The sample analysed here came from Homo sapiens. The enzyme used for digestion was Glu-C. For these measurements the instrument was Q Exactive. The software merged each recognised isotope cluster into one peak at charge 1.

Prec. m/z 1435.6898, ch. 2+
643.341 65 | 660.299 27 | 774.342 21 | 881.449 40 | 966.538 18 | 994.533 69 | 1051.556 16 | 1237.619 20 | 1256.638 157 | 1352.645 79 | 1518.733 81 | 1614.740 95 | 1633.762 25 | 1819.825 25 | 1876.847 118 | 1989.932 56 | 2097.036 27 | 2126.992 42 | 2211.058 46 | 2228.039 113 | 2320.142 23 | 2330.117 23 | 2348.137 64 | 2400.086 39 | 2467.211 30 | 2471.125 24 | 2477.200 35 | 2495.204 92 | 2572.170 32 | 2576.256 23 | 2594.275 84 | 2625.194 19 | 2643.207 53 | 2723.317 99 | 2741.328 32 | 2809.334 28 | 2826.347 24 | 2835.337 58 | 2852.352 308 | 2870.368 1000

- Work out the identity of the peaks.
  660.299 = y5 | 774.342 = y6 | 1256.638 = y10 | 1518.733 = y12 | 1633.762 = y13 | 1819.825 = y15 | 1876.847 = y16 | 1989.932 = y17 | 2126.992 = y18 | 2228.039 = y19 | 2400.086 = y21 | 2471.125 = y22 | 2572.170 = y23 | 2643.207 = y24 | 643.341 = b7 | 881.449 = b9 | 994.533 = b10 | 1051.556 = b11 | 1237.619 = b13 | 1352.645 = b14 | 1614.740 = b16 | 2097.036 = b20 | 2348.137 = b22 | 2495.204 = b23 | 2594.275 = b24 | 2723.317 = b25 | 2625.194 = y24-H2O | 2330.117 = b22-H2O | 2477.200 = b23-H2O | 2576.256 = b24-H2O | 966.538 = a10 | 2320.142 = a22 | 2467.211 = a23 | 2870.368 = prec

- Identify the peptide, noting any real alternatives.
  * VKATAGDTHLGGEDFDNRLVNHFVEE (99%)

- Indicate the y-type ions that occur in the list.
  y5, y6, y10, y12, y13, y15, y16, y17, y18, y19, y21, y22, y23 and y24.

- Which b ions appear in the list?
  b7, b9, b10, b11, b13, b14, b16, b20, b22, b23, b24 and b25.

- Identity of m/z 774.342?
  m/z: 774.342 | Ion: y6 | Description: the last 6 residues (NHFVEE), charge 1+